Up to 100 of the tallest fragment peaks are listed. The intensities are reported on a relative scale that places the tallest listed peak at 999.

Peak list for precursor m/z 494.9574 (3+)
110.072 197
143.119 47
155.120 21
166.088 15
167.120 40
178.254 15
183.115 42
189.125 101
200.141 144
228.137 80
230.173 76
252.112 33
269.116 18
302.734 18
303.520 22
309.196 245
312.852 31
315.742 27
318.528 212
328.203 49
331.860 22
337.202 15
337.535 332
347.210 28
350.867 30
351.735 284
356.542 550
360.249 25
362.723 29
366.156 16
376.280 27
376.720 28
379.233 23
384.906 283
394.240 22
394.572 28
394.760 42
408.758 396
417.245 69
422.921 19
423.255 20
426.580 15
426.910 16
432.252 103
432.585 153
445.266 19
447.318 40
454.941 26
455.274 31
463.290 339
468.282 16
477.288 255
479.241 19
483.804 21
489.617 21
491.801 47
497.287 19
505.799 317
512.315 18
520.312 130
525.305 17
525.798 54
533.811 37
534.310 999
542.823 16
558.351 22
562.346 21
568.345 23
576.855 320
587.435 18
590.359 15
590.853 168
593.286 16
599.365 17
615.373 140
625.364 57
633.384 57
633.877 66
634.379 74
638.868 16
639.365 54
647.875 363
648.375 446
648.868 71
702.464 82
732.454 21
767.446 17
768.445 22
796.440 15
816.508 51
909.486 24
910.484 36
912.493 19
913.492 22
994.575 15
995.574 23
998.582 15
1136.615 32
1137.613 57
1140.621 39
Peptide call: (tmt)-K(tmt)DNHGGINLG
Assignment confidence: 99%
Modifications: a TMT 6/10/11-plex tag on the N-terminus and a TMT 6/10/11-plex tag on K1 | Elemental formula: C58[13C]8H109N17[15N]2O19 | Monoisotopic mass: 1481.8356 Da | Backbone bonds with an ion: 8 of 9 | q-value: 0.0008 | Protein: Transcriptional regulator, GntR family (Dhaf_2930, B8FYN0) | Species: Desulfitobacterium hafniense | Measured neutral mass: 1481.850 Da | Stretches of unproven order: L9-G10
Assigned peaks:
* 110.072 = imm. H
* 189.125 = y_2
* 228.137 = internal GGI
* 230.173 = tag ion
* 252.112 = internal HGG
* 351.735 = b_2++
* 366.156 = internal NHGG
* 408.758 = b_3++
* 468.282 = b_4-H2O++
* 477.288 = b_4++
* 497.287 = b_5-NH3++
* 505.799 = b_5++
* 525.305 = b_6-H2O++
* 525.798 = b_6-NH3++
* 534.310 = b_6++
* 587.435 = b_1
* 590.853 = b_7++
* 638.868 = b_8-H2O++
* 639.365 = b_8-NH3++
* 647.875 = b_8++
* 648.375 = b_8++ 13C
* 702.464 = b_2
* 816.508 = b_3

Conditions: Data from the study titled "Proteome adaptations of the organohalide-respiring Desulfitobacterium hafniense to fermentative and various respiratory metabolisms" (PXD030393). Organism of origin: Desulfitobacterium hafniense DCB-2. Conditions of this sample: strain: DCB-2; material: cells; extract: OFF-Gel peptide fraction; fraction: 09. Proteolysis: trypsin. Peptides were fragmented with HCD and the spectra were recorded on Orbitrap Fusion Lumos.